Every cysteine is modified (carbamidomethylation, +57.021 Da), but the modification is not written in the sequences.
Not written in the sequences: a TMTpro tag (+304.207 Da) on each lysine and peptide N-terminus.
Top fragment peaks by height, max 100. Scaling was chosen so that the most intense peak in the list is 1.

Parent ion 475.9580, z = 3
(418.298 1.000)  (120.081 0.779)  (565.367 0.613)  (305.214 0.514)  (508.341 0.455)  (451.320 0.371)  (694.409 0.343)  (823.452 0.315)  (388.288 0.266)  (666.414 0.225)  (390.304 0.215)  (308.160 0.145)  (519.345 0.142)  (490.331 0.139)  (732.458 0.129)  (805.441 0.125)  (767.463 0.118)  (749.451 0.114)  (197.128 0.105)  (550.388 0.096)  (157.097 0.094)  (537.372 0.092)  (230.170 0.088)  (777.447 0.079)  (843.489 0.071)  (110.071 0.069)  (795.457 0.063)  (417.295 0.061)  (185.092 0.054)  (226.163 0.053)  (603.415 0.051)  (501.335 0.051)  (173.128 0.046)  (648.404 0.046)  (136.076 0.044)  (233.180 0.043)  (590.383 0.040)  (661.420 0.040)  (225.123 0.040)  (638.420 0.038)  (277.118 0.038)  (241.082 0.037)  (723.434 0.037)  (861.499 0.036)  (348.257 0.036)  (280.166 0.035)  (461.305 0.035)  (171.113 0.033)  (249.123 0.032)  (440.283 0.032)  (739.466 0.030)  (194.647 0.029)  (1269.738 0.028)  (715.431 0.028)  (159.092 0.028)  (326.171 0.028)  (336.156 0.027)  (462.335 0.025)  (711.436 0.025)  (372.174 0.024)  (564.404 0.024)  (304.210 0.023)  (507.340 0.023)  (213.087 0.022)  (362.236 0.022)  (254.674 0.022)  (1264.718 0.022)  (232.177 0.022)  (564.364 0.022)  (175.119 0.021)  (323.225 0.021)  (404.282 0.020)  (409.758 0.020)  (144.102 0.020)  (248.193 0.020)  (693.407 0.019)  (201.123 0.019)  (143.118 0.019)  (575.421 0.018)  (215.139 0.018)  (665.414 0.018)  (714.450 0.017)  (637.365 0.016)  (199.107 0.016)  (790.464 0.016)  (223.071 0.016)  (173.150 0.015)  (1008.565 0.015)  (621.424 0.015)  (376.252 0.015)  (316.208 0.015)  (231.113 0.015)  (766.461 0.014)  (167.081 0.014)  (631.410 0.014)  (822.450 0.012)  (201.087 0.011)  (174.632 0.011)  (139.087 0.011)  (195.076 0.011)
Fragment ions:
| m/z | ion |
|---|---|
| 120.081 | imm. F |
| 143.118 | internal LG-CO |
| 171.113 | internal LG |
| 197.128 | internal E(-18.01)L-CO |
| 213.087 | internal EE(-18.01)-CO |
| 223.071 | internal EE(-18.01)-H2O |
| 225.123 | internal E(-18.01)L |
| 226.163 | y(1)^2 |
| 241.082 | internal EE(-18.01) |
| 249.123 | internal FE-CO |
| 254.674 | y(2)^2 |
| 277.118 | internal FE |
| 305.214 | cleaved tag |
| 390.304 | a(1) |
| 418.298 | b(1) |
| 451.320 | y(1) |
| 490.331 | y(2)-H2O |
| 508.341 | y(2) |
| 537.372 | a(2) |
| 565.367 | b(2) |
| 603.415 | y(3)-H2O |
| 621.424 | y(3) |
| 666.414 | a(3) |
| 694.409 | b(3) |
| 714.450 | y(4)-H2O |
| 715.431 | y(4)-NH3 |
| 732.458 | y(4) |
| 777.447 | a(4) |
| 805.441 | b(4) |
| 843.489 | y(5)-H2O |
| 861.499 | y(5) |
| 1008.565 | y(6) |
Top hit: LFEE(-18.01)LGK [0.90]
Mods: dehydration on E4; Formula: C55[13C]14H110N10[15N]4O17; Theoretical neutral mass: 1424.8524 Da; Error: -0.2 ppm; Intensity explained: 66%; Neutral mass: 1424.852 Da; Order taken from the database: none

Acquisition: The biological source of the sample is Rattus norvegicus. Experimental condition: material: hippocampus; time: young adult (8 weeks old at start); tmt mix: ethanol gavage and water gavage rats; fraction: 8. For digestion, trypsin was used. For these measurements the instrument was Q Exactive HF.